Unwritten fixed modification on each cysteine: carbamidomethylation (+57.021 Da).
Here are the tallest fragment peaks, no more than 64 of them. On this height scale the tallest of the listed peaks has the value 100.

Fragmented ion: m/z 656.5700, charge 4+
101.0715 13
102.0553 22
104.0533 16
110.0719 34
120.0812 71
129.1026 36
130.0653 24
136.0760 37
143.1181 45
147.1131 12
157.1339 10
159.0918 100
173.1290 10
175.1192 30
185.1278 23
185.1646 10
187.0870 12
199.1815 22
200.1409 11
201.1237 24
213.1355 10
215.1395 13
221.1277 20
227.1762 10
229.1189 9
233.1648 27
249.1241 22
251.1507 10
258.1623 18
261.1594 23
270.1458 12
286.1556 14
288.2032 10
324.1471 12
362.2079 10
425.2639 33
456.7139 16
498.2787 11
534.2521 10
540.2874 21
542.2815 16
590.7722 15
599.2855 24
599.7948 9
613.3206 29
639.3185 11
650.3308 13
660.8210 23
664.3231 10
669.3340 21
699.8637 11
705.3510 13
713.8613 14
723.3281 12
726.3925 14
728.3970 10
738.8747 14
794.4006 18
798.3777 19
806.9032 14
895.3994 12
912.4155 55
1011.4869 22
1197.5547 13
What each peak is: 175.1192 [y1 +R], 288.2032 [y2 +L], 425.2639 [y3 +H], 213.1355 [y3^2+], 540.2874 [y4 +D], 669.3340 [y5 +E], 798.3777 [y6 +E], 912.4155 [y7 +N], 456.7139 [y7^2+], 1011.4869 [y8 +V], 1197.5547 [y9 +W], 599.2855 [y9^2+], 705.3510 [y11^2+ +LV], 723.3281 [b6], 534.2521 [b9^2+ +N(deam)KT], 664.3231 [b11^2+ +FL], 713.8613 [b12^2+ +V], 806.9032 [b13^2+ +W], 895.3994 [y7-NH3], 590.7722 [y9-NH3^2+], 143.1181 [a2], 221.1277 [internal-TF-CO], 233.1648 [internal-FL-CO], 249.1241 [internal-TF], 251.1507 [internal-HL], 258.1623 [internal-VW-CO], 261.1594 [internal-FL], 286.1556 [internal-VW], 324.1471 [internal-WH], 362.2079 [internal-TFL], 102.0553 [E immonium], 110.0719 [H immonium], 120.0812 [F immonium], 159.0918 [W immonium]
Candidate peptides:
1. GIWHNDN(deam)KTFLVWVNEEDHLR - fairly confident
2. GIWHN(deam)DNKTFLVWVNEEDHLR - doubtful
Modified residues: deamidation on N7
Monoisotopic mass: 2622.2615 Da
Explained intensity: 62%
Bond coverage: 13 of 20
Protein match: Creatine kinase B-type (CKB, P12277)
Taxon: Homo sapiens
Precursor neutral mass: 2622.251 Da
Residues whose order the peaks leave open: G1-D6, N7-T9

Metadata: Derived from Homo sapiens. Recorded for this sample: material: prostate tissue, formalin-fixed paraffin-embedded; method: Super-SILAC spike-in standard, SAX fractionation, Q Exactive; extract: whole cell protein extract, FASP digest. Proteins were proteolysed with trypsin. Fragmentation mode: HCD.